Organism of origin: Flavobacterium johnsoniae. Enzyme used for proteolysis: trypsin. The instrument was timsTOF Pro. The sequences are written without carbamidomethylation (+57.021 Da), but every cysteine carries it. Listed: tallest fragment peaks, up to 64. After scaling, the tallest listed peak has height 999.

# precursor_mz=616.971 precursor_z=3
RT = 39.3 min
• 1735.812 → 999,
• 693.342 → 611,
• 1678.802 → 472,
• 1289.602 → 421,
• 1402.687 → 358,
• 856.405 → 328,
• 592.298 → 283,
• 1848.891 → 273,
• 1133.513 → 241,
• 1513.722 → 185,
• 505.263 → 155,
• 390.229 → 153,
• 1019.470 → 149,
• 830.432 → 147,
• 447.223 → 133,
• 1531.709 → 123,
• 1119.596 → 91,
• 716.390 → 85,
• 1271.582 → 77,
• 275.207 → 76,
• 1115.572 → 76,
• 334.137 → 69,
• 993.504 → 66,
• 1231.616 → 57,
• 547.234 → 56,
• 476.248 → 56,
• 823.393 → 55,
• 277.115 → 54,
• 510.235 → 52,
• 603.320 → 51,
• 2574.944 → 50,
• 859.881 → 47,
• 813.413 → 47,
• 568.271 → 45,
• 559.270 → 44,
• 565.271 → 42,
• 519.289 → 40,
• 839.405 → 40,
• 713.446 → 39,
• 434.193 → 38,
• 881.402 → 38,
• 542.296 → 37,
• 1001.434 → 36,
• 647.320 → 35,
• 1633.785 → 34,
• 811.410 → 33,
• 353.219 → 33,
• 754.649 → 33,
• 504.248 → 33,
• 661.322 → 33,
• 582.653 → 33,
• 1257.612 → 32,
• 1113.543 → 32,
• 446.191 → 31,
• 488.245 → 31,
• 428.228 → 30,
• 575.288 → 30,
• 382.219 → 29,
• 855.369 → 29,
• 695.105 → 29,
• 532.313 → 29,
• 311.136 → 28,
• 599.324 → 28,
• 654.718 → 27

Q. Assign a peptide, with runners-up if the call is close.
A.
#1 IGFELGVNYYTSN(deam)DKK [fairly confident]

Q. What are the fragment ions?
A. 275.207: y2, 334.137: int. GFE, 390.229: y3, 446.191: int. SN(deam)DK, 447.223: b4, 505.263: y4, 510.235: y8²⁺, 542.296: b5-H2O, 592.298: y5, 599.324: b6-H2O, 693.342: y6, 716.390: b7, 813.413: b8-NH3, 830.432: b8, 856.405: y7, 993.504: b9, 1019.470: y8, 1133.513: y9, 1257.612: b11, 1271.582: y11-H2O, 1289.602: y11, 1402.687: y12, 1513.722: y13-H2O, 1531.709: y13, 1678.802: y14, 1735.812: y15, 1848.891: p

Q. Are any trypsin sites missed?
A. Yes; the enzyme missed 1, after K15.

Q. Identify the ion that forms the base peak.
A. The signal at m/z 1735.812 corresponds to y15, namely the last 15 residues (GFELGVNYYTSNDKK), charge 1+.

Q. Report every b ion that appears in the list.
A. b4, b7, b8, b9 and b11.

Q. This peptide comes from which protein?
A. Outer membrane protein beta-barrel domain-containing protein (Fjoh_1311, A5FKD0), residues 93 to 108.